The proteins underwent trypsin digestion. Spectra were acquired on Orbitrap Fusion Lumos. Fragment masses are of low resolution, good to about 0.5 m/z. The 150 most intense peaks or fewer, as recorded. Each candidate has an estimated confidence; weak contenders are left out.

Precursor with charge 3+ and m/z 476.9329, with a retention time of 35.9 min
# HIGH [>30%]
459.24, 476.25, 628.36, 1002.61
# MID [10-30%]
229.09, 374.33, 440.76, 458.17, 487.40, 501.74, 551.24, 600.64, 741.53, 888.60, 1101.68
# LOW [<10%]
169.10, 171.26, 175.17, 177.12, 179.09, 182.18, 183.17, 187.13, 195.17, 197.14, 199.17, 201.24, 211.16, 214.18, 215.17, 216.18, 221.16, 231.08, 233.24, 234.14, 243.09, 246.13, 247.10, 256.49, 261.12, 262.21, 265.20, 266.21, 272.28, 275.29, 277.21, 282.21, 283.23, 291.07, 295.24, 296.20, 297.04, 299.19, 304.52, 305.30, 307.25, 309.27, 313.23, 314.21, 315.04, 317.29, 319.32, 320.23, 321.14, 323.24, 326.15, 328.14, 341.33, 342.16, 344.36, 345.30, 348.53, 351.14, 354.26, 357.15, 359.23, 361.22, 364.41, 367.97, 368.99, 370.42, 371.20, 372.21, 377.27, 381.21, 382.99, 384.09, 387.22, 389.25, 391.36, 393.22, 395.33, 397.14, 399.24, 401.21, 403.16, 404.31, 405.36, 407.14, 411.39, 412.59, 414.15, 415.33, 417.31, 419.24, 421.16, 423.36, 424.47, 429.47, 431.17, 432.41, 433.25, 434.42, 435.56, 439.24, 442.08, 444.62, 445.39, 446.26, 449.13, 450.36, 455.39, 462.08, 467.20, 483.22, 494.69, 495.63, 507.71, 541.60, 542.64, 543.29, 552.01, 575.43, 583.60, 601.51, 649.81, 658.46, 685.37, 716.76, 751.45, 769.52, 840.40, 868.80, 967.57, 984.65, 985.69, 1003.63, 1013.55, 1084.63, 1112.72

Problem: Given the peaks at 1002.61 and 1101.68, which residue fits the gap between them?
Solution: Gap of 99.07 observed, consistent with residue mass 99.07 for valine (V).

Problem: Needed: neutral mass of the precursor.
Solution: 1427.777 Da, from (m/z − 1.00728) × 3.

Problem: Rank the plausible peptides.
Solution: IDVVNFISHGISK
How sure: near certain

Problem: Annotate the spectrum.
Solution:
a2: 201.24
b2: 229.09
y2: 234.14
y6++: 315.04
y4: 404.31
y4 isotope: 405.36
y9++: 501.74
y11++: 600.64
y6: 628.36
y12++: 658.46
y7: 741.53
y8 or b8: 888.60
y9-H2O: 984.65
y9-H2O isotope: 985.69
y9: 1002.61
y9 isotope: 1003.63
y10: 1101.68

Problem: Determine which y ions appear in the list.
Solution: y2, y4, y6, y7, y9, y10, y11 and y12.

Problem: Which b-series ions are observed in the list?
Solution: b2.

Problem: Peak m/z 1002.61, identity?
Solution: The m/z 1002.61 peak is y9, meaning the last 9 residues (NFISHGISK), charge 1+.